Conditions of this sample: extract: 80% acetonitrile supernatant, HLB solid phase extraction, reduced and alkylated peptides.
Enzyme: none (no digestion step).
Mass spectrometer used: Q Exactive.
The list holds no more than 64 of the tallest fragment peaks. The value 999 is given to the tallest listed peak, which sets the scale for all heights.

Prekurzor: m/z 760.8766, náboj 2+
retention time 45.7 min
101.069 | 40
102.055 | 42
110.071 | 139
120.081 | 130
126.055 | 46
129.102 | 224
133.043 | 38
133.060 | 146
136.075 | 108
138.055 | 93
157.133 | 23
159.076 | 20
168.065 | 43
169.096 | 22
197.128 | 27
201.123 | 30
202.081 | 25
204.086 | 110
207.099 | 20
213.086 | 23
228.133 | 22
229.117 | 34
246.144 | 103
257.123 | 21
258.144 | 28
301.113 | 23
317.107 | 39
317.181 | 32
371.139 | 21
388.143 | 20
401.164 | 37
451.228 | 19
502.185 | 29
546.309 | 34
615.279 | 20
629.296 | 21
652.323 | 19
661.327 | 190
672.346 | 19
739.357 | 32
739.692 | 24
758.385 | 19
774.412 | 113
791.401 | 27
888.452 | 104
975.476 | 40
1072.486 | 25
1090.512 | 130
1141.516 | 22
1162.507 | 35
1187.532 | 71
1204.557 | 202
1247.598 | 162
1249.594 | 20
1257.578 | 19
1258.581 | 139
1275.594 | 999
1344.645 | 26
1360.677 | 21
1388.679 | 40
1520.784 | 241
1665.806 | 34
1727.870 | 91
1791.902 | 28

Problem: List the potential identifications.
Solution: FRELDINSDNAIN, probability 90%

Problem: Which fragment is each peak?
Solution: 102.06: immonium E, 120.08: immonium F, 133.06: y1, 202.08: int NS, 228.13: y2-H2O, 229.12: y2-NH3, 246.14: y2, 301.11: int DNA, 317.11: int NSD, 317.18: y3, 388.14: int SDNA, 629.30: b11-H2O++, 661.33: b5, 774.41: b6, 888.45: b7, 1090.51: b9, 1187.53: b10-NH3, 1204.56: b10, 1247.60: a11, 1257.58: b11-H2O, 1275.59: b11, 1360.68: a12, 1388.68: b12

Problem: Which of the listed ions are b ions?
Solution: b5, b6, b7, b9, b10, b11 and b12.

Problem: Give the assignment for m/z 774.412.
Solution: m/z 774.412 is b6: the first 6 residues (FRELDI), charge 1+.